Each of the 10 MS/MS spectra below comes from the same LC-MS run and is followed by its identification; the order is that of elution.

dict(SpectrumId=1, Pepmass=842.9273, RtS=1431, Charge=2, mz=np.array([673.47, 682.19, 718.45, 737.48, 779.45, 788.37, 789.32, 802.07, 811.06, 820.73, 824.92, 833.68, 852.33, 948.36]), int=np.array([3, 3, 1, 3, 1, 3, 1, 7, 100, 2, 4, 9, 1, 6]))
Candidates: {"[TMT6plex]-SGTNEDDLTM[Oxidation]K[TMT6plex]": 0.90}
PTMs: a TMT 6/10/11-plex tag on the N-terminus, oxidation on M10 and a TMT 6/10/11-plex tag on K11 | Calculated monoisotopic mass: 1683.8391 Da | Source protein: DNA-directed RNA polymerase III subunit RPC1 (POLR3A, O14802) | Position in protein: 272-282 | Observed mass: 1683.840 Da
Peak labels:
737.48  y4
948.36  b7

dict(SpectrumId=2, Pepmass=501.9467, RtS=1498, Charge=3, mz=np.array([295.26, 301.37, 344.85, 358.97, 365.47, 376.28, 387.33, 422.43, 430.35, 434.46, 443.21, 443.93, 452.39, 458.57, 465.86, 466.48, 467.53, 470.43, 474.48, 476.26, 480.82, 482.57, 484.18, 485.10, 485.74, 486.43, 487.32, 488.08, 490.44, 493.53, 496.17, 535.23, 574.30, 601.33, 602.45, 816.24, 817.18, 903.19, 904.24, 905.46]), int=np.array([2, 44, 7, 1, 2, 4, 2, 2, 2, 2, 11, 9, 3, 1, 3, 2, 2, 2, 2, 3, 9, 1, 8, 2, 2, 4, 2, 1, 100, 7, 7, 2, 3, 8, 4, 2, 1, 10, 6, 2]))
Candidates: {"[TMT6plex]-MSSPPSSPQK[TMT6plex]": 0.90}
PTMs: a TMT 6/10/11-plex tag on the N-terminus and a TMT 6/10/11-plex tag on K10 | Calculated monoisotopic mass: 1502.8169 Da | Source protein: Fibronectin type-III domain-containing protein 3A (FNDC3A, Q9Y2H6) | Position in protein: 201-210 | Observed mass: 1502.818 Da
Peak labels:
301.37  y3²⁺
344.85  y4²⁺
376.28  y1
443.21  b7-H2O²⁺
452.39  b7²⁺
476.26  y7-H2O²⁺
496.17  p-H2O³⁺
535.23  b3
601.33  y3
602.45  y3 13C
903.19  b7
904.24  b7 13C

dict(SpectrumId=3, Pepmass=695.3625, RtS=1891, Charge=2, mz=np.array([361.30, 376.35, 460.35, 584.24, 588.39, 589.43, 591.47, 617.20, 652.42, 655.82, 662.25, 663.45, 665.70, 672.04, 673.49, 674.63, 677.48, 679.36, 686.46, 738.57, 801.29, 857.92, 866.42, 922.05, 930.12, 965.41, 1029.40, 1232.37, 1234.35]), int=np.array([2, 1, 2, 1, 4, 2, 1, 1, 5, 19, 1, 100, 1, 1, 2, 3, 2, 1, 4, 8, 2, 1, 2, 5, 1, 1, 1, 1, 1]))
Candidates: {"[TMT6plex]-MVYDM[Oxidation]EK[TMT6plex]": 0.90}
PTMs: a TMT 6/10/11-plex tag on the N-terminus, oxidation on M5 and a TMT 6/10/11-plex tag on K7 | Calculated monoisotopic mass: 1388.7086 Da | Source protein: Nicastrin (NCSTN, Q92542) | Position in protein: 343-349 | Observed mass: 1388.710 Da
Peak labels:
361.30  b1
376.35  y1
460.35  b2
652.42  y3
686.46  p-H2O²⁺
738.57  b4

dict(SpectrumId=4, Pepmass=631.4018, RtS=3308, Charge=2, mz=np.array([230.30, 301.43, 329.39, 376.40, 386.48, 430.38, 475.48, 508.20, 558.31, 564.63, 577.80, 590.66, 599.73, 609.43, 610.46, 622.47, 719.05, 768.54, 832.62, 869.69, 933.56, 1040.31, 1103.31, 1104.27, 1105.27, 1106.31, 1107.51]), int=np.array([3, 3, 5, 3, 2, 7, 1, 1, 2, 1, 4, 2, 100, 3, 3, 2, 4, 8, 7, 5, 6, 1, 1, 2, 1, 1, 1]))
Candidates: {"[TMT6plex]-VTPLM[Oxidation]VK[TMT6plex]": 0.90}
PTMs: a TMT 6/10/11-plex tag on the N-terminus, oxidation on M5 and a TMT 6/10/11-plex tag on K7 | Calculated monoisotopic mass: 1260.7881 Da | Source protein: Selenide, water dikinase 2 (SEPHS2, Q99611) | Position in protein: 191-197 | Observed mass: 1260.789 Da
Peak labels:
301.43  a1
329.39  b1
376.40  y1
430.38  b2
475.48  y2
832.62  y5
869.69  b6-NH3
933.56  y6

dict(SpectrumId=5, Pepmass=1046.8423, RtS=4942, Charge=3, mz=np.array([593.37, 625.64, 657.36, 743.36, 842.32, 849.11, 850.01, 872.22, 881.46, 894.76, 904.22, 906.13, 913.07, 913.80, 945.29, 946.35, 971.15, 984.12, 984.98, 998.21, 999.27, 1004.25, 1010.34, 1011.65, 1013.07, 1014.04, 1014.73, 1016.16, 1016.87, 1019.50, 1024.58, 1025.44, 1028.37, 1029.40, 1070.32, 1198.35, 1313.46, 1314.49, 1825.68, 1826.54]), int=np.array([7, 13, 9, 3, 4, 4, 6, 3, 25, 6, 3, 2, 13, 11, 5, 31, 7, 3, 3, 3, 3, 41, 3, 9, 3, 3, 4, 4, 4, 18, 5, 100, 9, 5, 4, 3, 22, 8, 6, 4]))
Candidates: {"[TMT6plex]-ELAAEVEVQDGPNEDGEM[Oxidation]FM[Oxidation]RPGK[TMT6plex]": 0.90}
PTMs: a TMT 6/10/11-plex tag on the N-terminus, oxidation on M18, oxidation on M20 and a TMT 6/10/11-plex tag on K24 | Calculated monoisotopic mass: 3137.5051 Da | Source protein: Cytochrome c1, heme protein, mitochondrial (CYC1, P08574) | Position in protein: 147-170 | Observed mass: 3137.505 Da
Peak labels:
657.36  y9²⁺ or b10²⁺
743.36  b5
842.32  b6
913.07  y14²⁺ or b15²⁺
1070.32  b8
1313.46  y9 or b10

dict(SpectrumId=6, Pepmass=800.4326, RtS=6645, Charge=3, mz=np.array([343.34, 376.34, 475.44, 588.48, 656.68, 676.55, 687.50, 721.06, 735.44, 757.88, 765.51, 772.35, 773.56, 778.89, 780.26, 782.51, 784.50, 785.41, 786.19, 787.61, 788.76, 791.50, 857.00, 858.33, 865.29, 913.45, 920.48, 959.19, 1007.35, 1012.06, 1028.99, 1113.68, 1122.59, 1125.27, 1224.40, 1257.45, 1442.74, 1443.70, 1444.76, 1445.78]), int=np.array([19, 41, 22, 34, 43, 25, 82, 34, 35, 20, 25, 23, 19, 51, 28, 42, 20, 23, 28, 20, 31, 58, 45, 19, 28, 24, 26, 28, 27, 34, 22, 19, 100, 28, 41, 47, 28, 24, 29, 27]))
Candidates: {"[TMT6plex]-LQNIRNTIEETGNLAEQAR": 0.90}
PTMs: a TMT 6/10/11-plex tag on the N-terminus | Calculated monoisotopic mass: 2398.2767 Da | Source protein: Laminin subunit gamma-1 (LAMC1, P11047) | Position in protein: 1117-1135 | Observed mass: 2398.276 Da
Peak labels:
343.34  b1
656.68  b9²⁺
687.50  y6
721.06  b10²⁺
784.50  y7-NH3
857.00  b13²⁺
858.33  y8
913.45  b14²⁺
1028.99  y18²⁺

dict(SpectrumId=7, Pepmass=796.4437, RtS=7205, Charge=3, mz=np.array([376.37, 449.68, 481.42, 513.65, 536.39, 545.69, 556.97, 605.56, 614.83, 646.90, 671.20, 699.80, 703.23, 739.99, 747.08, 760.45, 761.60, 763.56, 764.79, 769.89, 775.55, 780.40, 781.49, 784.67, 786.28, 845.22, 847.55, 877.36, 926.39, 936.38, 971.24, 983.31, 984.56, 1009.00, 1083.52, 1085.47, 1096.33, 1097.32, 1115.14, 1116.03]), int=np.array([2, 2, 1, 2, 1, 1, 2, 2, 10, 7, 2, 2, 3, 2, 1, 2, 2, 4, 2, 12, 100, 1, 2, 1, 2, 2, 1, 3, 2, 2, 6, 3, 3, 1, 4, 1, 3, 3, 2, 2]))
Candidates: {"[TMT6plex]-K[TMT6plex]M[Oxidation]VQQSDLGQYVTFLR": 0.90}
PTMs: a TMT 6/10/11-plex tag on the N-terminus, a TMT 6/10/11-plex tag on K1 and oxidation on M2 | Calculated monoisotopic mass: 2386.3084 Da | Source protein: Alpha-1,3/1,6-mannosyltransferase ALG2 (ALG2, Q9H553) | Position in protein: 286-301 | Observed mass: 2386.309 Da
Peak labels:
983.31  y8
1096.33  y9
1097.32  y9 13C

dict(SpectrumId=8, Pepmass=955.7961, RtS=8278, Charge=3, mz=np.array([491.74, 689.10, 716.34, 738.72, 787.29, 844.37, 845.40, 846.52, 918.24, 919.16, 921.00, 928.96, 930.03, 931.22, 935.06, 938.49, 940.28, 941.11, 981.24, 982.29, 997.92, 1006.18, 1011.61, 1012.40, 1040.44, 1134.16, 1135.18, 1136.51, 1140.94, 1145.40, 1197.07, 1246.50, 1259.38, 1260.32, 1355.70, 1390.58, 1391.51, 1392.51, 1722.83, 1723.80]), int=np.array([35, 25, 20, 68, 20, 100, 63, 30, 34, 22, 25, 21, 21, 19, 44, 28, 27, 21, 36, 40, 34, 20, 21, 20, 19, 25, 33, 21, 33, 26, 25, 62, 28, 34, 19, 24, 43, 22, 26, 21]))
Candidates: {"[TMT6plex]-FYYNTSEQNVMDYHGAEIVSLR": 0.90}
PTMs: a TMT 6/10/11-plex tag on the N-terminus | Calculated monoisotopic mass: 2864.3642 Da | Source protein: Uncharacterized protein C3orf38 (C3orf38, Q5JPI3) | Position in protein: 180-201 | Observed mass: 2864.366 Da
Peak labels:
716.34  y6
787.29  y7
844.37  y8
845.40  y8 13C
918.24  b5
919.16  b5 13C
981.24  y9
1011.61  b14²⁺
1040.44  b15²⁺
1134.16  b7
1246.50  b19²⁺
1259.38  y11
1390.58  y12

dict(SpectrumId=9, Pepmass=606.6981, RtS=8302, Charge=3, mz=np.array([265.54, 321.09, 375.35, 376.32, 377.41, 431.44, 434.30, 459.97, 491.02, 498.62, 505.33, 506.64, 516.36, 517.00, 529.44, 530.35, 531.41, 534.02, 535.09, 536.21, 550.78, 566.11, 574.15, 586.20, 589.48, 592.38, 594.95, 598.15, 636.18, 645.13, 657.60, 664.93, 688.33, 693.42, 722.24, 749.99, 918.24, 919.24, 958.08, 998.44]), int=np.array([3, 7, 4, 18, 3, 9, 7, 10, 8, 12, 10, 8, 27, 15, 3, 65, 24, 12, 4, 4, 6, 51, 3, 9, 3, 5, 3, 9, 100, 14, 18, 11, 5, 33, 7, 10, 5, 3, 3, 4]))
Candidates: {"[TMT6plex]-M[Oxidation]LSEVLLVSAPGK[TMT6plex]": 0.99}
PTMs: a TMT 6/10/11-plex tag on the N-terminus, oxidation on M1 and a TMT 6/10/11-plex tag on K13 | Calculated monoisotopic mass: 1817.0738 Da | Source protein: Mevalonate kinase (MVK, Q03426) | Position in protein: 1-13 | Observed mass: 1817.072 Da
Peak labels:
376.32  y1
377.41  y1 13C
459.97  b6²⁺
516.36  b7²⁺
530.35  y3
531.41  y3 13C
566.11  b8²⁺
636.18  b10-H2O²⁺
645.13  b10²⁺
664.93  y11²⁺
693.42  b11²⁺

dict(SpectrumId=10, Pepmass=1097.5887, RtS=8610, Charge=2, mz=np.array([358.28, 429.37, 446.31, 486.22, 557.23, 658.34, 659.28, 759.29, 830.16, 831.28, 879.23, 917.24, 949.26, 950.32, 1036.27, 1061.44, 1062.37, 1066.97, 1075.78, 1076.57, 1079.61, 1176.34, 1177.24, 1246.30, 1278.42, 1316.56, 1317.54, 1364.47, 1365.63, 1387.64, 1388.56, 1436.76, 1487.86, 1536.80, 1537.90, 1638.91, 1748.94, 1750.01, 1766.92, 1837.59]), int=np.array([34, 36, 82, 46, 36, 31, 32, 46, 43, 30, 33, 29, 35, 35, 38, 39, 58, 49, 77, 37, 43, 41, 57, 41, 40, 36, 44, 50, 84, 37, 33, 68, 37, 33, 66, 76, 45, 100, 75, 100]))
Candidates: {"[TMT6plex]-QAGATTASTGGLAAVFDTVAR": 0.99}
PTMs: a TMT 6/10/11-plex tag on the N-terminus | Calculated monoisotopic mass: 2193.1593 Da | Source protein: Phosphatidylinositol N-acetylglucosaminyltransferase subunit Q (PIGQ, Q9BRB3) | Position in protein: 151-171 | Observed mass: 2193.163 Da
Peak labels:
358.28  b1
429.37  b2
446.31  y4
486.22  b3
557.23  b4
658.34  b5
759.29  b6
830.16  b7
917.24  b8
949.26  y9
1062.37  y10
1176.34  y12
1316.56  b13
1364.47  y14
1387.64  b14
1388.56  b14 13C
1536.80  y16
1748.94  b17

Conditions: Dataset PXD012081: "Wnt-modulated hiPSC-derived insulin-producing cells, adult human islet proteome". Sample organism: Homo sapiens. Sample conditions: run type: fraction series; material: hiPSC-derived pancreatic endocrine cells and adult pancreatic islets (mixed in TMT pool); extract: basic pH reversed-phase peptide fraction. Cleavage enzyme: trypsin. Which instrument and fragmentation? Orbitrap Fusion and CID. Fragment tolerance: 0.5 m/z.